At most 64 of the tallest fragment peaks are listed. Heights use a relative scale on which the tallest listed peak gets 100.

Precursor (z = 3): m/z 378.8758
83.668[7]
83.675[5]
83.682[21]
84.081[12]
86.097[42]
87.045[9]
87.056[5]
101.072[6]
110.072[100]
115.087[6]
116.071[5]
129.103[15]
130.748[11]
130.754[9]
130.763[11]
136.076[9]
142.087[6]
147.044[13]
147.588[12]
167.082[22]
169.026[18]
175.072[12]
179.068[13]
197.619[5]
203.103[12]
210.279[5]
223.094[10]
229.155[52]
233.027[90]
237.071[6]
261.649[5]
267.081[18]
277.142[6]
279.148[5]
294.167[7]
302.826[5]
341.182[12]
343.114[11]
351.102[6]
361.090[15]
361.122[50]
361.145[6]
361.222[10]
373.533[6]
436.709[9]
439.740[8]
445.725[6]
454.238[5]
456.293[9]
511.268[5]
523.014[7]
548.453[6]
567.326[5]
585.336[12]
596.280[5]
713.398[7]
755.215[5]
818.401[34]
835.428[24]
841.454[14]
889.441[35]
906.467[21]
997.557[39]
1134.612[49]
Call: HRQQERAPL
Assignment confidence: 0.99
Modified residues: none; Chemical formula: C47H79N19O14; Calculated monoisotopic mass: 1133.6054 Da; Precursor error: +0.2 ppm; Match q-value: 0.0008; Protein match: Protein HEXIM1 (HEXIM1, O94992); Taxon: Homo sapiens; Observed mass: 1133.606 Da
Identified fragments: immonium L/I at 86.097 | immonium Q at 101.072 | immonium H at 110.072 | b_2++ at 147.588 | b_3-NH3++ at 203.103 | y_2 at 229.155 | b_2-NH3 at 277.142 | b_2 at 294.167 | y_4 at 456.293 | y_5-H2O at 567.326 | y_5 at 585.336 | y_6 at 713.398 | b_6-NH3 at 818.401 | b_6 at 835.428 | y_7 at 841.454 | b_7-NH3 at 889.441 | b_7 at 906.467 | y_8 at 997.557 | prec at 1134.612

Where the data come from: The sample derives from Homo sapiens. Experimental condition: material: leukemic blasts; clinical group: acute myeloid leukemia; extract: MHC class I peptides. No protease was added before measurement. Tandem mass spectra were obtained on Q Exactive HF.